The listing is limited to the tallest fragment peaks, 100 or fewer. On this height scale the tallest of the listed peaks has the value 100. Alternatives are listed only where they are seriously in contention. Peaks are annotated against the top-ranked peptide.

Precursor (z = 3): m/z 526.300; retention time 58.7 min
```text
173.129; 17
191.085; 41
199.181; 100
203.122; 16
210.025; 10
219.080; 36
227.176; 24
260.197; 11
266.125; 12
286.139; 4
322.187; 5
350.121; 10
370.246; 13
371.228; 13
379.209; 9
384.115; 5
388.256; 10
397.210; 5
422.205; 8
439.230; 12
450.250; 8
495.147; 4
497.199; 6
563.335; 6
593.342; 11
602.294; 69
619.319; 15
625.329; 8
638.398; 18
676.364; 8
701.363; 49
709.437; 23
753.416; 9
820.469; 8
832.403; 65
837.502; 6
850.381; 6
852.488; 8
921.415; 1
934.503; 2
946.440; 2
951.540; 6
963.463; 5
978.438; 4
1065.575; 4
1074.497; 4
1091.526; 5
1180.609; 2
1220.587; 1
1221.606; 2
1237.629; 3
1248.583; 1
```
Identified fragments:
y2+ +LK: 260.197
y3+ +Q: 388.256
y5+ +LH: 638.398
y6+ +A: 709.437
y7+ +Q: 837.502
y8+ +N: 951.540
y9+ +N: 1065.575
y10+ +D: 1180.609
y11+ +G: 1237.629
y11++: 619.319
b2+ +LI: 227.176
y3-H2O+: 370.246
y3-NH3+: 371.228
y7-NH3+: 820.469
y8-NH3+: 934.503
a2+: 199.181
int(LGD): 286.139
int(ALH): 322.187
int(LHQ): 379.209
int(QALH): 450.250
Leading candidate: LILGDNNQALHQLK
Conf.: 99%
Chemical formula: C69H117N21O21
Calculated mass: 1575.8733 Da
Explained intensity: 39%
Backbone bonds with an ion: 10 of 13
Source protein: Complement C3 (LOC106569365, A0A1S3LZ12)
Location: 70-83
Organism: Salmo salar
Observed mass: 1575.878 Da
Stretches of unproven order: L10-H11, L13-K14

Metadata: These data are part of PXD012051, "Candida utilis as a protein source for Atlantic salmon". The sample was obtained from Salmo salar. Atlantic salmon were fed a fishmeal control diet or diets with soybean meal and/or Candida utilis yeast to study distal intestine responses and plasma proteome changes. Plasma from four fish per diet (fishmeal, soybean meal, soybean meal plus 200 g/kg C. utilis, fishmeal plus 200 g/kg C. utilis) was sampled after 30 days of feeding and analysed by label-free proteomics. Recorded for this sample: material: blood plasma. Digestion was done with trypsin. What were the spectra measured on? Q Exactive.